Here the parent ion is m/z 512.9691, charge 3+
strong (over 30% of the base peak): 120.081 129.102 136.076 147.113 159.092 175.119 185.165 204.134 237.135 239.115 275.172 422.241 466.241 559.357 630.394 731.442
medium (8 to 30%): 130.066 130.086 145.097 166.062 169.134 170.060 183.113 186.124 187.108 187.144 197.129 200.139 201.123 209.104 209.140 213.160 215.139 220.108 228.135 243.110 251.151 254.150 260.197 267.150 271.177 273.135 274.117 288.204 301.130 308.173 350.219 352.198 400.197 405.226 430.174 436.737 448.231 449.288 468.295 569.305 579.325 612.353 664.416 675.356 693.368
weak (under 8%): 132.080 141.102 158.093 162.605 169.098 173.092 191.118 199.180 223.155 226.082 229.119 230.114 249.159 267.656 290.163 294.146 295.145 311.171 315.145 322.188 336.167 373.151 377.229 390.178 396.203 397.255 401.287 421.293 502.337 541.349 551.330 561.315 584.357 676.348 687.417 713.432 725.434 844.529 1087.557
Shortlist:
1. HTINLNLTAGTLLR	firm
Modifications: none; Chemical formula: C67H117N21O20; Mass error: +4.6 ppm; Explained intensity: 28%; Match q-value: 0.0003; From protein: Uncharacterized protein (TDE_2734, Q73J42); Organism: Treponema denticola; Residues whose order the peaks leave open: H1-T2
Peak assignments: 175.119 y1+, 288.204 y2+, 401.287 y3+, 502.337 y4+, 559.357 y5+, 630.394 y6+, 731.442 y7+, 844.529 y8+, 239.115 b2+, 352.198 b3+, 466.241 b4+, 579.325 b5+, 290.163 b5++, 693.368 b6+, 158.093 y1-NH3+, 271.177 y2-NH3+, 541.349 y5-H2O+, 713.432 y7-H2O+, 448.231 b4-H2O+, 561.315 b5-H2O+, 675.356 b6-H2O+, 676.348 b6-NH3+, 551.330 a5+, 230.114 int TAG
Further peaks fit a co-eluting peptide: VIVHYINQFFAGK, charge 3, m/z 512.62; its peaks: 147.113 y1+, 204.134 y2+, 213.160 b2+, 275.172 y3+, 422.241 y4+, 449.288 b4+, 569.305 y5+, 612.353 b5+, 725.434 b6+, 1087.557 y9+

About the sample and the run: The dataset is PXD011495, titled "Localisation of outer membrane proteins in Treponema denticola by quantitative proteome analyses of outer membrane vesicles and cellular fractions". The sample analysed here came from Treponema denticola ATCC 35405. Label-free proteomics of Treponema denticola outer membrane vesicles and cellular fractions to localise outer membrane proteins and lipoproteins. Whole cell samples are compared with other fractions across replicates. Conditions of this sample: strain: ATCC 35405. The peptides come from proteins digested with trypsin. The spectra come from Q Exactive, and fragmentation was by HCD.